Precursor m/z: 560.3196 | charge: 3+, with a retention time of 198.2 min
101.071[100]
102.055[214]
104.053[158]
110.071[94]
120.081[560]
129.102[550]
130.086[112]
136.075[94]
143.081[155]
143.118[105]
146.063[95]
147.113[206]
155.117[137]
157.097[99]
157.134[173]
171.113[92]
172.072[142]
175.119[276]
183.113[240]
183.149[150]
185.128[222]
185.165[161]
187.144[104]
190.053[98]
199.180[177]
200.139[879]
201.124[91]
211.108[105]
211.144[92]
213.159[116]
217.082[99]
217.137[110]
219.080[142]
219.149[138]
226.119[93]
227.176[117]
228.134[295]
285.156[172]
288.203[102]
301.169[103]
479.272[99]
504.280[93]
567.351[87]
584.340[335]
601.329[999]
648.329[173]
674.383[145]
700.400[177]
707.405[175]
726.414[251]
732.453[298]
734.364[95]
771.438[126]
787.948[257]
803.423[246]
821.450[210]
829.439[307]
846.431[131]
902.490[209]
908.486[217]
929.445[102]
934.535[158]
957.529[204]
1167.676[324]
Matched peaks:
175.12: y1
504.28: y4
601.33: y5
301.17: y5²⁺
700.40: y6
829.44: y7
957.53: y8
479.27: y8²⁺
1167.68: y10
584.34: y10²⁺
726.41: y13²⁺
228.13: b2
211.11: b2-NH3
200.14: a2
285.16: int LNG
567.35: int PIKEV
102.06: imm(E)
Call: NLNGLPIKEVPSLER [very strong]
Modifications: none; Formula: C74H127N21O23; Calculated mass: 1677.9414 Da; Precursor mass error: -2.6 ppm; Intensity explained: 39%; Backbone bonds with an ion: 8 of 14; Organism: Homo sapiens; Measured neutral mass: 1677.937 Da

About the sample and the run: The sample is from Homo sapiens. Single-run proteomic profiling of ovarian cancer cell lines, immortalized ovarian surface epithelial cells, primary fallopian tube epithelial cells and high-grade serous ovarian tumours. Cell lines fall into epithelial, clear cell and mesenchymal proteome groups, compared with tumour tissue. The sample: material: cell line; strain: PEO4. Cleaved with trypsin. Peptides were fragmented with HCD.